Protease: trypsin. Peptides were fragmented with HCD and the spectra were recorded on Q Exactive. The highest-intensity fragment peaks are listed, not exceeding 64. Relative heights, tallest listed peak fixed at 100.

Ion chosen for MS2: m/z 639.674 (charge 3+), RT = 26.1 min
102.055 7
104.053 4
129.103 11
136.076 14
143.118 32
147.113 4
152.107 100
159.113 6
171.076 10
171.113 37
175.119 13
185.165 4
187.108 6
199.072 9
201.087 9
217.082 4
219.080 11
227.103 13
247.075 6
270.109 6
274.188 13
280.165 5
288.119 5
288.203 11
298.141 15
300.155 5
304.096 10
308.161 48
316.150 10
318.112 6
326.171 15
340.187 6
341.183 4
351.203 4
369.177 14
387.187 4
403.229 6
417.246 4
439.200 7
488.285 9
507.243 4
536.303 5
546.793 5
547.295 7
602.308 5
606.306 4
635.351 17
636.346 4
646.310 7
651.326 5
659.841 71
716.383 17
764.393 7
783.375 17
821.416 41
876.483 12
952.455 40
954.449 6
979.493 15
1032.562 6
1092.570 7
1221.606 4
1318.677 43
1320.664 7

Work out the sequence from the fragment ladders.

The precursor has m/z 639.674 and charge 3+, which gives a neutral mass of 1916.000 Da.

From the C-terminus, the y series, with water plus one proton (19.018) as its origin:
y1 175.119: +156.101 = R
y2 274.188: +99.069 = V
y3 403.229: +129.041 = E
y5 646.310: +243.081 = a gap that may be D + Q, or E + N, or G + W (this step gives no order)
y6 783.375: +137.065 = H
y ion 979.493: +196.118 = a gap that may be P + V (this step gives no order)
y ion 1092.570: +113.077 = L/I
y ion 1221.606: +129.036 = E
y ion 1318.677: +97.071 = P
Between the last y ion and the whole peptide (MH+): 598.33 = residues not identified by this step

b-ion series, N-terminus onward, starting at 1.007 (a proton):
b2 171.113: +170.106 = a gap that may be A + V, or G + L/I (this step gives no order)
b3 300.155: +129.042 = E
b4 387.187: +87.032 = S

Between the cleavages of b 387.187 and y 1318.677, by the precursor mass: 212.15 = a gap that may be L/I + V (this step gives no order)

These singly charged ions give only part of the sequence: <gap 170.106>ES<gap 212.15>PEL<gap 196.118>H<gap 243.081>EVR. Mass does not tell L from I, so L stands for either.

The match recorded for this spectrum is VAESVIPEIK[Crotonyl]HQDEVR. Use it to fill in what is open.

The gap of 170.106 is VA, calculated 170.106.
The gap of 212.15 is VI, calculated 212.152.
The gap of 196.118 is K[Crotonyl], calculated 196.121.
The gap of 243.081 is QD, calculated 243.086.
Whole peptide: calculated 1916.000 Da, measured 1916.000.

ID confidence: 99%
Peak annotations:
ion	m/z
y1	175.119
y2	274.188
y3	403.229
y5	646.310
y6	783.375
y7	979.493
y8	1092.570
y8(2+)	546.793
y9	1221.606
y10	1318.677
y10(2+)	659.841
y11(2+)	716.383
b2	171.113
b3	300.155
b4	387.187
b11(2+)	636.346
y9-H2O(2+)	602.308
y10-NH3(2+)	651.326
b4-H2O	369.177
a2	143.118
internal AES-H2O	270.109
internal AES	288.119
internal ESV-H2O	298.141
internal ESV	316.150
internal IPE	340.187
internal PEIK[Crotonyl]	536.303
imm. E	102.055
y8(2+)+i	547.295